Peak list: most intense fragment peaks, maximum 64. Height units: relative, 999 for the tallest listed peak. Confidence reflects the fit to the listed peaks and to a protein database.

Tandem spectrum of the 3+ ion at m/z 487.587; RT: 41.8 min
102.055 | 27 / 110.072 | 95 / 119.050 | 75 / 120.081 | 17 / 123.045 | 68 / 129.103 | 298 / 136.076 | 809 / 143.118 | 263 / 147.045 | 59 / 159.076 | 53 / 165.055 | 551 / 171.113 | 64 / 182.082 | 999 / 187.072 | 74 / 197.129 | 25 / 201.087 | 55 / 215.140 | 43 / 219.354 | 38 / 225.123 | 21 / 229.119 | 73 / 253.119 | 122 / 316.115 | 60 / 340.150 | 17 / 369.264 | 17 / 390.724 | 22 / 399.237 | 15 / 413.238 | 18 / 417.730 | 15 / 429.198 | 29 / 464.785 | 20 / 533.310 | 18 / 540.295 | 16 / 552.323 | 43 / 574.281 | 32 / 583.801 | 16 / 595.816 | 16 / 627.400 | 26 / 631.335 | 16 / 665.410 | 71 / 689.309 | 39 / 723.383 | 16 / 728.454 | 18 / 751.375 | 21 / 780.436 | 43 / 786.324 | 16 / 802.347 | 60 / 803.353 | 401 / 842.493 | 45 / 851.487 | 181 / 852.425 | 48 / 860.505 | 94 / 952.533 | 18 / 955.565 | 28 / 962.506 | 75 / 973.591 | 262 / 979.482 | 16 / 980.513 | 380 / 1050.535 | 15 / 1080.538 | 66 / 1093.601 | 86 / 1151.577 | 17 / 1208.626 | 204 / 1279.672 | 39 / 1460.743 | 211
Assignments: {"y(1)": 182.082, "Y immonium": 136.076, "b(9)": 980.513, "parent": 1460.743, "b(11)": 1208.626, "b(8)": 851.487, "y(2)": 253.119, "H immonium": 110.072, "b(10)": 1093.601, "b(9)-18": 962.506, "int(DA)": 187.072, "int(LD)": 229.119, "b(6)": 665.410, "b(3)-17^2": 171.113, "int(DAE)": 316.115, "int(AE)": 201.087, "int(DA-28)": 159.076, "b(5)": 552.323, "b(7)": 780.436, "b(12)": 1279.672, "int(LDAE)": 429.198, "E immonium": 102.055, "b(7)^2": 390.724, "b(12)-18^2": 631.335, "b(11)-18^2": 595.816, "b(8)-17^2": 417.730}
Peptide: KTKGHLDAELDAY
Probability correct: 99%
Modifications: none | Calculated mass: 1459.7307 Da | Matched intensity: 58% | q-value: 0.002 | Measured neutral mass: 1459.739 Da | Order not fixed by the main ion series: K1-H5

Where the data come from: Derived from Homo sapiens. Experimental condition: extract: MHC class I immunoprecipitated peptides. These are peptides measured without any protease digest. The peptides were measured on orbitrap.